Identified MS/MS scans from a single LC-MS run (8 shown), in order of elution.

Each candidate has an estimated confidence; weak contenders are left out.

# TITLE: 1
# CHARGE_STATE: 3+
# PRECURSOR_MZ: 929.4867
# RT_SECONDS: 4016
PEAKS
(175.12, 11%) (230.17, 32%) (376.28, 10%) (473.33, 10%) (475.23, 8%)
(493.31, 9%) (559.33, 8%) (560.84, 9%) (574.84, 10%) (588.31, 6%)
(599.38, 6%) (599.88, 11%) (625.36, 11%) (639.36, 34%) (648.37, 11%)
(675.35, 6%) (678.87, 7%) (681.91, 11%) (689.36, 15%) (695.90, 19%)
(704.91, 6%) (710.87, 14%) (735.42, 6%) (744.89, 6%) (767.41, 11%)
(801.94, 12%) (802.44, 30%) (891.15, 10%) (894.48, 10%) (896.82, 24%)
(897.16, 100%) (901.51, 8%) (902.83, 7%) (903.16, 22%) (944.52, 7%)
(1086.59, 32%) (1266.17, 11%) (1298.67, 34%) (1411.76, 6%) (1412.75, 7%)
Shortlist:
- [TMT6plex]-SLEK[TMT6plex]S[Phospho]YELPDGQVITIGNER 0.95
- [TMT6plex]-S[Phospho]LEK[TMT6plex]SYELPDGQVITIGNER 0.05
These differ only in where the modification sits.
Elemental formula: C113[13C]8H199N28[15N]2O42P; Residues whose order the peaks leave open: S1-E3, K4-E7, P9-D10, G11-Q12, G17-E19
Marked peaks (first sequence): 1298.67 -> y12 | 639.36 -> b7-H3PO4²⁺ | 230.17 -> cleaved tag | 1086.59 -> y10 | 802.44 -> y7 | 896.82 -> precursor-H3PO4³⁺ | 695.90 -> b8-H3PO4²⁺ | 689.36 -> y6 | 801.94 -> b10-H3PO4²⁺ | 175.12 -> y1 | 894.48 -> b12-H3PO4²⁺ | 574.84 -> b6-H3PO4²⁺ | 493.31 -> b5-H3PO4²⁺ | 475.23 -> y4 | 559.33 -> b3 | 901.51 -> y8 | 1412.75 -> y13 13C | 744.89 -> b8²⁺ | 588.31 -> y5 | 1411.76 -> y13

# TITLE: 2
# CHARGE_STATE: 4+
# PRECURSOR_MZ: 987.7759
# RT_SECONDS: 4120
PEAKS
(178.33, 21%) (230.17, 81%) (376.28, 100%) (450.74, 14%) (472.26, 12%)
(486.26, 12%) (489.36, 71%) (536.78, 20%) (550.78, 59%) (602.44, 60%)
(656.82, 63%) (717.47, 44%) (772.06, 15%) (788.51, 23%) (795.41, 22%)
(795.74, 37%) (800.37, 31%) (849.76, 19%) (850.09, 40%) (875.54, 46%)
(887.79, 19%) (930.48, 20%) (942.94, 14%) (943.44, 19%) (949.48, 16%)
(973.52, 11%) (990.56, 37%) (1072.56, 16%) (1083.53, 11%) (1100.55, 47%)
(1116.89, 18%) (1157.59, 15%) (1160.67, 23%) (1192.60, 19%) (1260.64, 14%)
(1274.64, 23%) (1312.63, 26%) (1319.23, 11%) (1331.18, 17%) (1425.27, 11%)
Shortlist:
- [TMT6plex]-QREEQAEPDGTEVADK[TMT6plex]AAYLQGLN[Deamidated]SADLLK[TMT6plex] 0.98
Elemental formula: C162[13C]12H282N41[15N]3O59; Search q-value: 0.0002; Residues whose order the peaks leave open: Q1-Q5, P8-D9, G10-E12, V13-D15, K16-A18, L20-Q21, G22-L23
Marked peaks: 376.28 -> y1 | 230.17 -> cleaved tag | 489.36 -> y2 | 656.82 -> b9²⁺ | 602.44 -> y3 | 550.78 -> b7²⁺ | 1100.55 -> b7 | 875.54 -> y6 | 717.47 -> y4 | 850.09 -> b19³⁺ 13C | 795.74 -> b18³⁺ 13C | 990.56 -> y7 | 800.37 -> b12²⁺ | 1312.63 -> b9 | 788.51 -> y5 | 1160.67 -> y9 | 795.41 -> b18³⁺ | 849.76 -> b19³⁺ | 943.44 -> b15²⁺ 13C | 1192.60 -> b18²⁺ | 1072.56 -> a7 | 942.94 -> b15²⁺ | 450.74 -> b5²⁺ | 486.26 -> b6²⁺ | 1083.53 -> b7-NH3

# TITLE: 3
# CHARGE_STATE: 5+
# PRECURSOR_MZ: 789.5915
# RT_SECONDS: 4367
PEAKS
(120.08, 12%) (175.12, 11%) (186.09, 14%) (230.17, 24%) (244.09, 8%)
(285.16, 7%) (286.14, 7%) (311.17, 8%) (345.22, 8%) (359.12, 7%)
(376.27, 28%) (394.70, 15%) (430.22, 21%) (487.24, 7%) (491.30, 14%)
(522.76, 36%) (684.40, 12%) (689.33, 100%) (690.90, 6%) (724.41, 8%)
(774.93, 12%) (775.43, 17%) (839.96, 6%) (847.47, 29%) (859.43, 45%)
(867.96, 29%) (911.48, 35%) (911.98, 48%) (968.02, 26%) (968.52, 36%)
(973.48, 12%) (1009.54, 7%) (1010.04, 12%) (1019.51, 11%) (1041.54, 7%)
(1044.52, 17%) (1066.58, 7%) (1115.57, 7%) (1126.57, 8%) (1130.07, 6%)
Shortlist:
- [TMT6plex]-AEGSDVANAVLDGADC[Methylthio]IMLSGETAK[TMT6plex]GDYPLEAVR picked at isotope +2 0.90
Elemental formula: C161[13C]8H275N41[15N]2O58S3; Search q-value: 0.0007; Residues whose order the peaks leave open: A1-D5, V6-A7, V10-M18, G21-E22, A24-K25, G26-D27, P29-E31, A32-V33
Marked peaks: 689.33 -> b5 | 911.98 -> y15²⁺ 13C | 859.43 -> b7 | 968.52 -> y16²⁺ 13C | 911.48 -> y15²⁺ | 847.47 -> y7 | 867.96 -> y14²⁺ | 968.02 -> y16²⁺ | 230.17 -> cleaved tag | 775.43 -> y12²⁺ 13C | 1044.52 -> b9 | 186.09 -> internal-AN | 684.40 -> y6 | 973.48 -> b8 | 774.93 -> y12²⁺ | 175.12 -> y1 | 1019.51 -> y9 | 345.22 -> y3 | 244.09 -> internal-DGA | 724.41 -> y11²⁺ | 286.14 -> internal-DVA | 359.12 -> internal-DGAD | 285.16 -> internal-VAN

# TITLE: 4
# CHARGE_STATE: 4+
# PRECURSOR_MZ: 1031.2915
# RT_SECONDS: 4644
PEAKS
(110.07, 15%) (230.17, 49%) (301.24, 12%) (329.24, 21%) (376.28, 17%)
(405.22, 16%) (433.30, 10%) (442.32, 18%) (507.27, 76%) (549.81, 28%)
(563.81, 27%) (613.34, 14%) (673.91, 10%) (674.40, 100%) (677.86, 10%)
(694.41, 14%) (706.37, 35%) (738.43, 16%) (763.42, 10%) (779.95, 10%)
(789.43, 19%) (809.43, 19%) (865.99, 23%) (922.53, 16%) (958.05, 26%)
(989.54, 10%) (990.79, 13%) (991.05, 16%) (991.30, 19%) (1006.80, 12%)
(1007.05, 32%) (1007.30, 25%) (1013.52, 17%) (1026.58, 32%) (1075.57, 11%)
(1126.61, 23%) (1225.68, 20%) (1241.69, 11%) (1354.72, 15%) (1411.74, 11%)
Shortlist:
- [TMT6plex]-VIHDN[Deamidated]FGIVEGLM[Oxidation]T[Phospho]TVHAITATQK[TMT6plex]TVDGPSGK[TMT6plex] picked at isotope +1 0.90
Elemental formula: C170[13C]12H298N42[15N]3O58PS; Residues whose order the peaks leave open: H3-D4, F6-G7, L12-Q23, T25-V26, G28-S30
Marked peaks: 674.40 -> y5 | 507.27 -> b7²⁺ | 230.17 -> cleaved tag | 706.37 -> b11²⁺ | 1026.58 -> y16-NH3²⁺ | 563.81 -> b8²⁺ | 958.05 -> y15-NH3²⁺ | 1126.61 -> b8 | 865.99 -> y13-NH3²⁺ | 329.24 -> b1 | 1225.68 -> b9 | 789.43 -> y6 | 809.43 -> b5 | 442.32 -> b2 | 1013.52 -> b7 | 376.28 -> y1 | 922.53 -> y14-NH3²⁺ | 405.22 -> b5²⁺ | 1354.72 -> b10 | 110.07 -> imm H | 694.41 -> b4 | 613.34 -> b9²⁺ | 301.24 -> a1 | 1411.74 -> b11 | 989.54 -> y8 | 673.91 -> y9²⁺ | 677.86 -> b10²⁺ | 433.30 -> y2 | 779.95 -> y11-NH3²⁺

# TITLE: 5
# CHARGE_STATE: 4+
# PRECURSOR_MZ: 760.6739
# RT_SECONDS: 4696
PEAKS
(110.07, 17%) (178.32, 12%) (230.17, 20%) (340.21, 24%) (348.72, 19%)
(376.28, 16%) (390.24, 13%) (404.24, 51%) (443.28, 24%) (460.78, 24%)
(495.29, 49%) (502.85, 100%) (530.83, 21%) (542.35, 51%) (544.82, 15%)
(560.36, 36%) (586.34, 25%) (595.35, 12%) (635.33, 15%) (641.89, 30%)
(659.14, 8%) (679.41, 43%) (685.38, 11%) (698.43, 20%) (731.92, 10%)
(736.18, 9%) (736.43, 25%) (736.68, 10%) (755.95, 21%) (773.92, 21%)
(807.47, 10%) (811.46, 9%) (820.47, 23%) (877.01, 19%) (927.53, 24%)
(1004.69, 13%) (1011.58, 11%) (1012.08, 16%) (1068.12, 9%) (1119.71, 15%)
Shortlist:
- [TMT6plex]-NVVHQLSVT[Phospho]LEDLYN[Deamidated]GITK[TMT6plex]K[TMT6plex] 0.90
Elemental formula: C125[13C]12H227N29[15N]3O42P; Residues whose order the peaks leave open: N1-V2, S7-T9, G16-K19
Marked peaks: 502.85 -> y5²⁺ | 404.24 -> b5²⁺ | 542.35 -> b3 | 495.29 -> b7-H2O²⁺ | 679.41 -> b4 | 560.36 -> y6²⁺ | 641.89 -> y7²⁺ | 736.43 -> precursor-H3PO4⁴⁺ 13C | 340.21 -> b4²⁺ | 460.78 -> b6²⁺ | 443.28 -> b2 | 820.47 -> y10²⁺ | 755.95 -> y9²⁺ | 773.92 -> b12-H3PO4²⁺ | 698.43 -> y8²⁺ | 230.17 -> cleaved tag | 877.01 -> y11²⁺ | 110.07 -> imm H | 376.28 -> y1 | 1012.08 -> y14-H3PO4²⁺ 13C | 544.82 -> b8-H2O²⁺ | 1119.71 -> y6 | 635.33 -> b9-H2O²⁺ | 1004.69 -> y5 | 595.35 -> b9-H3PO4²⁺ | 1011.58 -> y14-H3PO4²⁺ | 736.68 -> precursor-H3PO4⁴⁺ 13C2 | 807.47 -> b5 | 1068.12 -> y15-H3PO4²⁺ | 736.18 -> precursor-H3PO4⁴⁺ | 811.46 -> y10-H2O²⁺

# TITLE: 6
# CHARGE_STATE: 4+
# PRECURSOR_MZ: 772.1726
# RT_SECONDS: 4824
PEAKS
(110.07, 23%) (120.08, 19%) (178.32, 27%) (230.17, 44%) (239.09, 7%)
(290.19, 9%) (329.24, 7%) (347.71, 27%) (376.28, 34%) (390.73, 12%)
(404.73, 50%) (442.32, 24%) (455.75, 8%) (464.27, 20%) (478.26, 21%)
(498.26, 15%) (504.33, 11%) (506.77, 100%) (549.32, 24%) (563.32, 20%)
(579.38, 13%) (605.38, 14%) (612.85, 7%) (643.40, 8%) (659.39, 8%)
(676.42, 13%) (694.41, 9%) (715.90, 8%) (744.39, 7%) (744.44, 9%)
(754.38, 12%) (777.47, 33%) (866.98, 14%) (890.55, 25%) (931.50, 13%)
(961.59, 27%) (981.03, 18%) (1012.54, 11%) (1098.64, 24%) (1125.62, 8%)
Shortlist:
- [TMT6plex]-VIHDNFGIVEGLM[Dioxidation]TTVHAITATQK[TMT6plex] 0.85
- something unlisted 0.15
Elemental formula: C131[13C]8H227N33[15N]2O41S; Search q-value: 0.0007; Residues whose order the peaks leave open: G11-V16
Marked peaks: 506.77 -> b7²⁺ | 404.73 -> b5²⁺ | 230.17 -> cleaved tag | 376.28 -> y1 | 777.47 -> y5 | 347.71 -> b4²⁺ | 961.59 -> y7 | 890.55 -> y6 | 1098.64 -> y8 | 442.32 -> b2 | 110.07 -> imm H | 478.26 -> b6²⁺ | 563.32 -> b8²⁺ | 120.08 -> imm F | 981.03 -> y16²⁺ | 498.26 -> b7-NH3²⁺ | 866.98 -> y14²⁺ | 605.38 -> y3 | 676.42 -> y4 | 931.50 -> y15²⁺ | 579.38 -> b3 | 1012.54 -> b7 | 504.33 -> y2 | 694.41 -> b4 | 290.19 -> b3²⁺ | 659.39 -> y4-NH3 | 1125.62 -> b8 | 612.85 -> b9²⁺ | 329.24 -> b1

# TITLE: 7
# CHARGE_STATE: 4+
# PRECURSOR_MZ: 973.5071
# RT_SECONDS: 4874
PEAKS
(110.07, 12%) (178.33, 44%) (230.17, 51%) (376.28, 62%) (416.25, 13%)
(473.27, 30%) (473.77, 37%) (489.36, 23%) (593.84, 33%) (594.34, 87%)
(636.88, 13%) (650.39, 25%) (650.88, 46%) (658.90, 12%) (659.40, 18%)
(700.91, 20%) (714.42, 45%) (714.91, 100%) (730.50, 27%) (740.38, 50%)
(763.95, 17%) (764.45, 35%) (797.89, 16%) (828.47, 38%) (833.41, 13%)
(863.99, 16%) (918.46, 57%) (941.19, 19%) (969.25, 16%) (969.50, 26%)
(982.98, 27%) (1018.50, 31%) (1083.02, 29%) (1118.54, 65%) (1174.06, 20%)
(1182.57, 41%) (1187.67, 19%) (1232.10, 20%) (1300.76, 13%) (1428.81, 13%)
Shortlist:
- [TMT6plex]-EK[TMT6plex]N[Deamidated]DLQLQVQAEAEGLADAEERC[Methylthio]DQLIK[TMT6plex] 0.95
Elemental formula: C156[13C]12H279N40[15N]3O57S2; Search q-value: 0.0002; Residues whose order the peaks leave open: E1-N3, L5-Q6, G15-L16, A19-D24, Q25-L26
Marked peaks: 714.91 -> b8²⁺ | 594.34 -> b6²⁺ | 1118.54 -> y18²⁺ | 376.28 -> y1 | 918.46 -> y14²⁺ | 230.17 -> cleaved tag | 740.38 -> y10²⁺ | 650.88 -> b7²⁺ | 1182.57 -> y19²⁺ | 828.47 -> b10²⁺ | 473.77 -> b4²⁺ | 764.45 -> b9²⁺ | 1018.50 -> y16²⁺ | 1083.02 -> y17²⁺ | 982.98 -> y15²⁺ | 730.50 -> y4 | 969.50 -> precursor-NH3⁴⁺ 13C | 489.36 -> y2 | 1174.06 -> y19-NH3²⁺ | 1232.10 -> y20²⁺ | 1187.67 -> b6 | 863.99 -> b11²⁺ | 969.25 -> precursor-NH3⁴⁺ | 797.89 -> y11²⁺ | 1300.76 -> b7 | 833.41 -> y12²⁺ | 416.25 -> b3²⁺ | 1428.81 -> b8

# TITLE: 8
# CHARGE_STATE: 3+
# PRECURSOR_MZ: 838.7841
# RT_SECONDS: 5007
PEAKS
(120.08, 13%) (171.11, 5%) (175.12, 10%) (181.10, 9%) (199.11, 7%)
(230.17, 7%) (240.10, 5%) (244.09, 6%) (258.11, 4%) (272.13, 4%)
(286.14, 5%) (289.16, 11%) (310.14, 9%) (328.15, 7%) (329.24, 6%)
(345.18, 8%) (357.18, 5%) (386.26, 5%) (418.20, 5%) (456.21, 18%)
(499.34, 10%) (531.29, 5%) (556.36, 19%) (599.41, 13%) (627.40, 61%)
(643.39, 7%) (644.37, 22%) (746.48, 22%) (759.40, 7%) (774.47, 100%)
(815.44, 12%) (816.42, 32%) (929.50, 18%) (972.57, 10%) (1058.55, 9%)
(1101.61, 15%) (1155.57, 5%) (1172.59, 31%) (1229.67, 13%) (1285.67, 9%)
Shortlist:
- [TMT6plex]-VGIGAFPTEQINEIGDLLQ[Deamidated]NR 0.98
Elemental formula: C108[13C]4H181N28[15N]O36; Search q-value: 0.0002; Residues whose order the peaks leave open: P7-T8
Marked peaks: 774.47 -> b6 | 627.40 -> b5 | 816.42 -> y7 | 1172.59 -> y10 | 746.48 -> a6 | 644.37 -> y5 | 556.36 -> b4 | 456.21 -> internal-PTEQ | 929.50 -> y8 | 1101.61 -> b9 | 120.08 -> imm F | 599.41 -> a5 | 1229.67 -> b10 | 289.16 -> y2 | 499.34 -> b3 | 175.12 -> y1 | 972.57 -> b8 | 1285.67 -> y11 | 310.14 -> internal-PTE-H2O | 181.10 -> internal-PT-H2O | 1058.55 -> y9 | 199.11 -> internal-PT | 230.17 -> cleaved tag | 328.15 -> internal-PTE | 759.40 -> y6 | 329.24 -> b1 | 244.09 -> internal-NE | 418.20 -> y3 | 531.29 -> y4 | 171.11 -> internal-GI | 1155.57 -> y10-NH3 | 386.26 -> b2 | 357.18 -> internal-INE | 286.14 -> internal-IGD | 240.10 -> internal-EQ-H2O | 258.11 -> internal-EQ | 272.13 -> y2-NH3

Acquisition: The origin of the sample is Mus musculus. Sample details: strain: C57BL/6J; material: quadriceps muscle; extract: TiO2 phosphopeptide enrichment (acetyl-lysine flow-through); sex: female; mixed groups: young, aged, aged + Corylin, pooled reference. Proteolysis was carried out with trypsin. The instrument in this experiment was Orbitrap Fusion Lumos.